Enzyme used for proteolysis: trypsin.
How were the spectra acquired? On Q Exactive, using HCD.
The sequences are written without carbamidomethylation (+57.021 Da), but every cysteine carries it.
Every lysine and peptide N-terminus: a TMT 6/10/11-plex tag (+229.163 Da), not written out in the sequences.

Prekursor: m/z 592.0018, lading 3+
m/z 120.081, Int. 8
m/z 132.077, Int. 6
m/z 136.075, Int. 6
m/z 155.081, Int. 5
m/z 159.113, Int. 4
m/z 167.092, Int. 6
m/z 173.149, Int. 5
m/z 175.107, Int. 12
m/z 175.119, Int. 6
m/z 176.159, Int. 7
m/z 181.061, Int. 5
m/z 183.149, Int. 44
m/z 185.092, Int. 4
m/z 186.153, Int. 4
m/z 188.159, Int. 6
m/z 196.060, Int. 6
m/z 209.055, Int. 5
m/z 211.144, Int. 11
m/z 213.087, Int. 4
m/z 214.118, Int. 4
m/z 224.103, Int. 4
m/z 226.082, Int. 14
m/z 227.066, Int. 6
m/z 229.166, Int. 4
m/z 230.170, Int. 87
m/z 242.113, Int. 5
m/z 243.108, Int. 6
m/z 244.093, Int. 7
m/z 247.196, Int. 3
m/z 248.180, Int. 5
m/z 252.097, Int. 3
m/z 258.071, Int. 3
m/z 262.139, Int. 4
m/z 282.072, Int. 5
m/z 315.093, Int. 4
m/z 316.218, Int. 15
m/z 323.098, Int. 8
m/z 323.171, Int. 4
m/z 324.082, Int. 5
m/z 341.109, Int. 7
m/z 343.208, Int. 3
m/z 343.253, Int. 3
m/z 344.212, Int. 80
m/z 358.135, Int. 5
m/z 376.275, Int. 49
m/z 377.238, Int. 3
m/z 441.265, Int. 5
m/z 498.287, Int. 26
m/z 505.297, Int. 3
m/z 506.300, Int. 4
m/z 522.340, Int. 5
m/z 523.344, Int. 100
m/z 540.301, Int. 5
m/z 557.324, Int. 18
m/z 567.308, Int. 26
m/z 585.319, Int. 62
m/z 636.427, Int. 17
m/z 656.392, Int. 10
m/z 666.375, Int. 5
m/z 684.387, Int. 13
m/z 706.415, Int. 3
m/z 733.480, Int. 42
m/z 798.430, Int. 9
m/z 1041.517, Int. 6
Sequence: NPGSVNQDPIFK
Probability correct: 0.99
Other possibilities: none in contention
PTMs: only the fixed ones
Chemical formula: C74[13C]8H130N18[15N]2O23
Theoretical neutral mass: 1772.9827 Da
Peaks accounted for:
120.081 imm(F)
155.081 PG internal
183.149 PI-CO internal
185.092 DP-CO internal
211.144 PI internal
213.087 DP internal
214.118 VN internal
224.103 PGS-H2O internal
230.170 intact tag
242.113 PGS internal
243.108 NQ internal
244.093 QD internal
316.218 a1
344.212 b1
358.135 NQD internal
376.275 y1
441.265 b2
498.287 b3
523.344 y2
557.324 a4
567.308 b4-H2O
585.319 b4
636.427 y3
656.392 a5
666.375 b5-H2O
684.387 b5
733.480 y4
798.430 b6
1041.517 b8